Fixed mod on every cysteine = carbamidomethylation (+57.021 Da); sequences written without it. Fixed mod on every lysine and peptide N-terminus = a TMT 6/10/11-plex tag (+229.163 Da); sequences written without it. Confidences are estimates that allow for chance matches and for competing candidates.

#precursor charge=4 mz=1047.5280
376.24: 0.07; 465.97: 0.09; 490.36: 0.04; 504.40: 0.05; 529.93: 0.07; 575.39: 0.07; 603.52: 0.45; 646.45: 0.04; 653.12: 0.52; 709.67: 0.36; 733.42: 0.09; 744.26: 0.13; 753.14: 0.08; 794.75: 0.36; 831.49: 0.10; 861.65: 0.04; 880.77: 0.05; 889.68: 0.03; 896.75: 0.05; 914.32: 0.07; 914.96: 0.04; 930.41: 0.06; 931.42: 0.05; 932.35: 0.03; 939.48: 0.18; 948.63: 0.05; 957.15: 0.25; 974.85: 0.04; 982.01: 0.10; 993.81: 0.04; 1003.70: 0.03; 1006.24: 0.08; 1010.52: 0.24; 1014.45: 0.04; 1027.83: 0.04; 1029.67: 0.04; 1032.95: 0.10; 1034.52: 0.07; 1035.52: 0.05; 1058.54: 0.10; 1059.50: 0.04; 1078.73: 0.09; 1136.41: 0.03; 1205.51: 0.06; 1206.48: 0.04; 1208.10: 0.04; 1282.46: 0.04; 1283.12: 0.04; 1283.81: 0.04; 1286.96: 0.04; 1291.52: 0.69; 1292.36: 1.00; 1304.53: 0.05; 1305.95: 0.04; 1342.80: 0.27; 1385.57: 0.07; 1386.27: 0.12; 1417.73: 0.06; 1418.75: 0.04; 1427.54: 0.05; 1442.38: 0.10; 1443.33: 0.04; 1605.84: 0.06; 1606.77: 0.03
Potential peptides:
1. LFPEDVQFVISTPPNTITSASTSDNCTSSQSAAQK, 99%
Modified residues: only the fixed ones
Monoisotopic mass: 4186.0782 Da
Precursor error: +1.1 ppm
Intensity explained: 45%
Precursor neutral mass: 4186.083 Da
Peak annotations: y1 (376.24) | b6²⁺ or y7-H2O²⁺ (465.97) | b2 (490.36) | y2 (504.40) | y3 (575.39) | b8²⁺ (603.52) | y4 (646.45) | b9²⁺ (653.12) | b10²⁺ (709.67) | y5 (733.42) | b5 (831.49) | y6 (861.65) | y7 (948.63) | b7 (1058.54) | b7+i (1059.50) | y9 (1136.41) | b8 (1205.51) | b8+i (1206.48) | y23²⁺ (1291.52) | b9 (1304.53) | y25²⁺ (1385.57) | b10 (1417.73) | b10+i (1418.75) | y26²⁺ (1442.38) | b12 (1605.84) | b12+i (1606.77)

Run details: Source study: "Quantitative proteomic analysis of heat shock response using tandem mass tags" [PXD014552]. The sample comes from Saccharomyces cerevisiae. The sample: run type: fraction series; method: TMT 2-plex, multinotch SPS-MS3, Orbitrap Fusion; fraction: super-fraction 8. Fragment m/z values are accurate only to about 0.5.